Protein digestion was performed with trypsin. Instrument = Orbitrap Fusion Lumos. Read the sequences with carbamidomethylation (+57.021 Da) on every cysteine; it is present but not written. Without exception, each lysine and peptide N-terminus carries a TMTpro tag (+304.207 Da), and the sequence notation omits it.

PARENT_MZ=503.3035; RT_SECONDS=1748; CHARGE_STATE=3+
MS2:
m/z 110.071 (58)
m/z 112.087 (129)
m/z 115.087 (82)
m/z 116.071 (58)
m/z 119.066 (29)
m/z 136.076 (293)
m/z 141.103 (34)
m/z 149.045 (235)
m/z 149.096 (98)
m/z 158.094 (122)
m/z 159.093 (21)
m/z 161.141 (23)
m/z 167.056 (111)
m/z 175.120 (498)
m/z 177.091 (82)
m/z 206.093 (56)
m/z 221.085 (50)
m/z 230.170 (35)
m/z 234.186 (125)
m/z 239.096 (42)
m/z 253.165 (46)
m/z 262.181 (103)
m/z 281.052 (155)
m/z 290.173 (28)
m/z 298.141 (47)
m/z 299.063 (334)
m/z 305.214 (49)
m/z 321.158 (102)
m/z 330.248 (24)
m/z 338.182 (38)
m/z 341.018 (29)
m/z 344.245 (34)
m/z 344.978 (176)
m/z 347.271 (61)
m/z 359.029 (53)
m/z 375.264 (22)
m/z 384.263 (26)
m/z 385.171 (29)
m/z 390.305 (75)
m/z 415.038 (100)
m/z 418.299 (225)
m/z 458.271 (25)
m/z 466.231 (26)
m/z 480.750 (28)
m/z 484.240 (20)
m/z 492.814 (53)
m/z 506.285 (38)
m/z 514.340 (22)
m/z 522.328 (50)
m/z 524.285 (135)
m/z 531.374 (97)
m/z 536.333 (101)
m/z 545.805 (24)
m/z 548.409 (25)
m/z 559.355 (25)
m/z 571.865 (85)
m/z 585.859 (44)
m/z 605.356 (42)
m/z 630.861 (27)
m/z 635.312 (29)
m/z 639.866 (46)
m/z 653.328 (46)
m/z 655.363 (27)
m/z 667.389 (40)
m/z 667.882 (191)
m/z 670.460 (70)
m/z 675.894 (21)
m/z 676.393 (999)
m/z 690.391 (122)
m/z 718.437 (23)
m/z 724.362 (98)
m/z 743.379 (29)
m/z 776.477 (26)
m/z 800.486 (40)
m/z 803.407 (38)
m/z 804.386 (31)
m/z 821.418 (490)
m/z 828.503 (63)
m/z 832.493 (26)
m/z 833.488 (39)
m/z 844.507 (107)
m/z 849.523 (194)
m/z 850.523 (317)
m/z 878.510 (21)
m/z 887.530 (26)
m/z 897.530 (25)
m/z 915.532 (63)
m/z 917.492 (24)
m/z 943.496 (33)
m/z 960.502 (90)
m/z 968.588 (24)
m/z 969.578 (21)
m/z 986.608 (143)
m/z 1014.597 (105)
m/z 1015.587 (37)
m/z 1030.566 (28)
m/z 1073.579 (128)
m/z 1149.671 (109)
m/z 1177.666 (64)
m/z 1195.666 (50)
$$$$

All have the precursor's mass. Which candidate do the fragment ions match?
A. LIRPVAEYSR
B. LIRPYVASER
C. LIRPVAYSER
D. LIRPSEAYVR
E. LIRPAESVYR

Option: E; peptide: LIRPAESVYR.

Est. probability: 0.99
Ion assignments:
- 112.09: R-NH3 immonium
- 136.08: Y immonium
- 158.09: y1-NH3
- 175.12: y1
- 298.14: PAE internal
- 305.21: whole tag
- 321.16: y2-NH3
- 338.18: y2
- 344.25: b3^2
- 384.26: b4-NH3^2
- 385.17: PAES internal
- 390.31: a1
- 418.30: b1
- 480.75: y8-NH3^2
- 484.24: PAESV internal
- 492.81: b6^2
- 524.29: y4
- 531.37: b2
- 536.33: b7^2
- 545.81: y9^2
- 585.86: b8^2
- 635.31: y5-H2O
- 653.33: y5
- 667.39: b9^2
- 670.46: b3-NH3
- 724.36: y6
- 803.41: y7-H2O
- 804.39: y7-NH3
- 821.42: y7
- 960.50: y8-NH3
- 1073.58: y9-NH3